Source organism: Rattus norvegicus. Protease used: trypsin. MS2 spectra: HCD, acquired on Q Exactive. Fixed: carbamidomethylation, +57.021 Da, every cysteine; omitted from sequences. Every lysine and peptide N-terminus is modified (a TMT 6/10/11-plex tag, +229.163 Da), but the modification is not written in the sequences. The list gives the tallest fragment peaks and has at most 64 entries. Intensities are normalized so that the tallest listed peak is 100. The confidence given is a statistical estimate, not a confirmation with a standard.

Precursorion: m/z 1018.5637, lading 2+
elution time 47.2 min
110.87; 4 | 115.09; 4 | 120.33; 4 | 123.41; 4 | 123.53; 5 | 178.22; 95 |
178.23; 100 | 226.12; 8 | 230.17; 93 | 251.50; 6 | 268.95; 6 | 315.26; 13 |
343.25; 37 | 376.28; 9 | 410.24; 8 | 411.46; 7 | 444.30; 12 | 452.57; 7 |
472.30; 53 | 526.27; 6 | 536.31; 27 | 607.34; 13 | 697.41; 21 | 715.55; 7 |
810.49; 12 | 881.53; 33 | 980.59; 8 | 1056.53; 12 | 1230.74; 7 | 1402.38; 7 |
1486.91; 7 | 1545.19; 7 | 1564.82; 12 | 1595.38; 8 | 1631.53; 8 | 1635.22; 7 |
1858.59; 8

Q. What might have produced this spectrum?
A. LEPQIAVANTYACK 99%

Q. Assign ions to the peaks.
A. y(1) +K at 376.28 | y(2) +C at 536.31 | y(3) +A at 607.34 | y(7) at 1056.53 | y(12) at 1564.82 | b(1) +L at 343.25 | b(2) +E at 472.30 | b(4) +PQ at 697.41 | b(5) +I at 810.49 | b(6) +A at 881.53 | b(7) +V at 980.59 | a(1) at 315.26 | a(2) at 444.30 | PQIA internal at 410.24 | cleaved tag at 230.17

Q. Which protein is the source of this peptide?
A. Perilipin (Plin2, A0A8I6AJ35), residues 105 to 118 (not unique: other genes encoding it, 1).

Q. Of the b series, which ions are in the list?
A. b1, b2, b4, b5, b6 and b7.

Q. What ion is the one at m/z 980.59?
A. The annotation at m/z 980.59 is b(7), which stands for the first 7 residues (LEPQIAV), charge 1+.

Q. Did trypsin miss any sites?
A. No missed sites.